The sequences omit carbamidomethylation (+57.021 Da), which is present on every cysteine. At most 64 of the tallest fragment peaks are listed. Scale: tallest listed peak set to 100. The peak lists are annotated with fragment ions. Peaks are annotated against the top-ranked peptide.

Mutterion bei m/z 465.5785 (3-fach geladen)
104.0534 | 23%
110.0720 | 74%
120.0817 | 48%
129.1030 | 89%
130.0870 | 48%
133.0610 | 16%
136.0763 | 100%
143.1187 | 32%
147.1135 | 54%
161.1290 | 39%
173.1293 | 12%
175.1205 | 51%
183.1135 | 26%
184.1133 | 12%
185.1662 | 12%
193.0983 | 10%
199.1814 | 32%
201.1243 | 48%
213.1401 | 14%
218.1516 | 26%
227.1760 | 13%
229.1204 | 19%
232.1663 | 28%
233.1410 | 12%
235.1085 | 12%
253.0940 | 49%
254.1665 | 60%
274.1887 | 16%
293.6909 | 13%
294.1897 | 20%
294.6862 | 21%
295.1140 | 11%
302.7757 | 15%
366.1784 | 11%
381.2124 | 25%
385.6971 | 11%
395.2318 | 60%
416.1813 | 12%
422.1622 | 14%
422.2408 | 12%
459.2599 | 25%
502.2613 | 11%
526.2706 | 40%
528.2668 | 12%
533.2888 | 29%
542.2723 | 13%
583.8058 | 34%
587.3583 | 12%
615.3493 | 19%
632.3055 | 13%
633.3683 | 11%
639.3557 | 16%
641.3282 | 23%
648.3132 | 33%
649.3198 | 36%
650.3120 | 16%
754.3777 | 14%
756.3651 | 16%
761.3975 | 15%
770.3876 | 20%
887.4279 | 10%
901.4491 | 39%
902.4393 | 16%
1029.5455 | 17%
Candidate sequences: unknown

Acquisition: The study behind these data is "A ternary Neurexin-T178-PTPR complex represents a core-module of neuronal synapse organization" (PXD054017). The study covers Mus musculus and Rattus norvegicus. Digestion of the proteins employed trypsin. Spectra were acquired by HCD fragmentation.